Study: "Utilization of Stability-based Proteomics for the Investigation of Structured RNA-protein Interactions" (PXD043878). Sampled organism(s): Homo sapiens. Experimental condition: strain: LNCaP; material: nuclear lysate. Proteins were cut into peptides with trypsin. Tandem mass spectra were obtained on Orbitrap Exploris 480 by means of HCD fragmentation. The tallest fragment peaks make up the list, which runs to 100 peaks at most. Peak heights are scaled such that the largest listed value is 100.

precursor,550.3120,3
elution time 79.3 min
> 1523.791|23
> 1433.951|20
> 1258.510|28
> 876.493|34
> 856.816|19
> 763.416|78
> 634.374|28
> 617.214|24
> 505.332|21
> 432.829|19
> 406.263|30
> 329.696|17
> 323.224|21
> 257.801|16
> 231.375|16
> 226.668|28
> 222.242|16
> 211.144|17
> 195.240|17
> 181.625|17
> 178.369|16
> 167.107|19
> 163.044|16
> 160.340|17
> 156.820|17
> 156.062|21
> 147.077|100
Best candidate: [+304.2071]-TVEELLETGLIQ
Confidence: very high
Chemical formula: C67[13C]7H126N14[15N]2O25 | Theoretical neutral mass: 1647.9256 Da | Error: -6.9 ppm | Matched intensity: 42% | Cleavages seen: 6 of 11 | Precursor neutral mass: 1647.914 Da | Termini: one end was not made by the enzyme | Residues whose order the peaks leave open: L6-I11
Peak labels: 147.077 (y1), 763.416 (b4), 876.493 (b5), 406.263 (b1), 634.374 (b3), 505.332 (b2)